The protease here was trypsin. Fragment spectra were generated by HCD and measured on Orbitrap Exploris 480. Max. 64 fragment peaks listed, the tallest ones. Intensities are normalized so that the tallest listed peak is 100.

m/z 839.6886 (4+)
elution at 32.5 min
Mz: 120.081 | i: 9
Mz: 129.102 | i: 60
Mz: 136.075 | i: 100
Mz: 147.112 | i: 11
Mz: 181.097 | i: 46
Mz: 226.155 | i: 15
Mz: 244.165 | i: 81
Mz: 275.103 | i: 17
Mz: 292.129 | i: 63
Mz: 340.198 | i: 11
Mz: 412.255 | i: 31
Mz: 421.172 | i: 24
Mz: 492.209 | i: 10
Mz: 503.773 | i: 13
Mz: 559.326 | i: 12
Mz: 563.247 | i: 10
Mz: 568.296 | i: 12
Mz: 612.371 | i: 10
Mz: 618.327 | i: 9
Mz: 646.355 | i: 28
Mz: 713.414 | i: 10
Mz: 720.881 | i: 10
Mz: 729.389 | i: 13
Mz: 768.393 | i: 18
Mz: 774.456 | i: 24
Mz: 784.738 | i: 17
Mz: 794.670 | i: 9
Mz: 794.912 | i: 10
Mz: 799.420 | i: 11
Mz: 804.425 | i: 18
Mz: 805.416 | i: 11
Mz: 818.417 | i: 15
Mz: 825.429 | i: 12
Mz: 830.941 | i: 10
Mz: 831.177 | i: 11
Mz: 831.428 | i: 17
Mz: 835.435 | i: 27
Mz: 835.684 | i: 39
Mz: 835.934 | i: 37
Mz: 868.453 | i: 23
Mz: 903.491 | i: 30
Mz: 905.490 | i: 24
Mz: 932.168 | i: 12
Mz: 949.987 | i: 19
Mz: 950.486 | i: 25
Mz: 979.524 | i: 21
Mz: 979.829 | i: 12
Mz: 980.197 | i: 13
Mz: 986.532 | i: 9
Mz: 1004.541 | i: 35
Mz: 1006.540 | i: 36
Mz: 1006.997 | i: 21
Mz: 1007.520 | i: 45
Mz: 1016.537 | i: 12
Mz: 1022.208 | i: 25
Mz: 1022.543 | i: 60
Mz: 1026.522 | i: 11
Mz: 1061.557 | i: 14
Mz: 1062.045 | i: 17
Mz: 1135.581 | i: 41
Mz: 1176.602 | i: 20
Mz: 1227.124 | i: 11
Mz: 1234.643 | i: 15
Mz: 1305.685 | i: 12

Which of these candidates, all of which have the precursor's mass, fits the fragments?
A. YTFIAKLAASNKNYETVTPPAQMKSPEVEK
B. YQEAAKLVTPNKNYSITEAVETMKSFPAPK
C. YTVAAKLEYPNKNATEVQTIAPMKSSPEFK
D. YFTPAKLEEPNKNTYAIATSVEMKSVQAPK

Answer: B
Matching the b and y ions to the spectrum gives 1 for A, 30 for B, 3 for C and 6 for D.

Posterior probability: 99%
Fragment ions: 147.112 y1, 244.165 y2, 412.255 y4, 559.326 y5, 646.355 y6, 774.456 y7, 905.490 y8, 1006.540 y9, 503.773 y9 2+, 1135.581 y10, 568.296 y10 2+, 1234.643 y11, 1305.685 y12, 768.393 y14 2+, 868.453 y16 2+, 949.987 y17 2+, 1006.997 y18 2+, 1176.602 y21 2+, 784.738 y21 3+, 1227.124 y22 2+, 818.417 y22 3+, 1022.208 y28 3+, 292.129 b2, 421.172 b3, 492.209 b4, 563.247 b5, 804.425 b7, 903.491 b8, 1004.541 b9, 729.389 b13 2+, 129.102 y1-H2O, 226.155 y2-H2O, 1062.045 y19-H2O 2+, 275.103 b2-NH3, 986.532 b9-H2O, 720.881 b13-NH3 2+, 835.435 prec-NH3 4+, 340.198 int PNK, 120.081 F immonium, 136.075 Y immonium, 835.684 prec-NH3 4+ isotope, 835.934 prec-NH3 4+ 2nd isotope, 950.486 y17 2+ isotope, 1022.543 y28 3+ isotope